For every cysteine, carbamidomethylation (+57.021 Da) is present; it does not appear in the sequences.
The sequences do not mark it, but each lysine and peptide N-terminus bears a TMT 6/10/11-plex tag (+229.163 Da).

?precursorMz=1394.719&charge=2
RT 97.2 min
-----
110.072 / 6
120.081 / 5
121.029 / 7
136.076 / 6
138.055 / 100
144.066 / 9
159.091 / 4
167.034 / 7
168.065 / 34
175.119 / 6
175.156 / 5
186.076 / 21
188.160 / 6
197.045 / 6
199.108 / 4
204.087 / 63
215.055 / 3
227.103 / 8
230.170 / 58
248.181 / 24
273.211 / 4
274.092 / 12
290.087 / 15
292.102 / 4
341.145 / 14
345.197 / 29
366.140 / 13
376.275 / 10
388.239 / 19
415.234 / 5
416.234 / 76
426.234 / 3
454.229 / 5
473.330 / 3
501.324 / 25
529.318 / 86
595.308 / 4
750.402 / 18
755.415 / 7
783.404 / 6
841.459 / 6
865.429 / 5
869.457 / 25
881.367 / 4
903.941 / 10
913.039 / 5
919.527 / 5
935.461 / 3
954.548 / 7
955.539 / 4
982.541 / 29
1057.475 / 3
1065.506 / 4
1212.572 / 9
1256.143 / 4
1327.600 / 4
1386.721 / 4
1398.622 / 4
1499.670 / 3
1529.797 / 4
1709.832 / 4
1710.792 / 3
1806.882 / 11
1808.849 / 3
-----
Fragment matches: 529.32 is b3; 416.23 is b2; 230.17 is cleaved tag; 345.20 is b1; 982.54 is b7; 501.32 is a3; 869.46 is b6; 388.24 is a2; 750.40 is y4; 341.15 is int. PEN; 1806.88 is y14; 903.94 is y14++; 1212.57 is y8; 227.10 is int. PE; 755.42 is b5; 954.55 is a7; 841.46 is a6; 120.08 is immonium F; 865.43 is y5; 454.23 is int. IPEN; 1065.51 is y7; 595.31 is int. PPLTAD; 1327.60 is y9; 199.11 is int. PE-CO; 1709.83 is y13; 1398.62 is y10; 1256.14 is b19++; 1499.67 is y11
Candidates, best first: {"DAIPENLPPLTADFAEDKDVC": "99%"}
Modified residues: only the fixed ones
Elemental formula: C117[13C]8H196N26[15N]2O41S
Monoisotopic mass: 2787.4043 Da
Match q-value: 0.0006
Measured neutral mass: 2787.423 Da
Specificity: one end was not made by the enzyme
Residues whose order the peaks leave open: P4-E5, P9-L10, A15-E16, K18-D19, V20-C21

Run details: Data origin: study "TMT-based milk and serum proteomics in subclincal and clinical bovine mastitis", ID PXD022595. Biological source: Bos taurus. Conditions of this sample: material: serum. The proteins underwent trypsin digestion. Analysis was carried out on Q Exactive.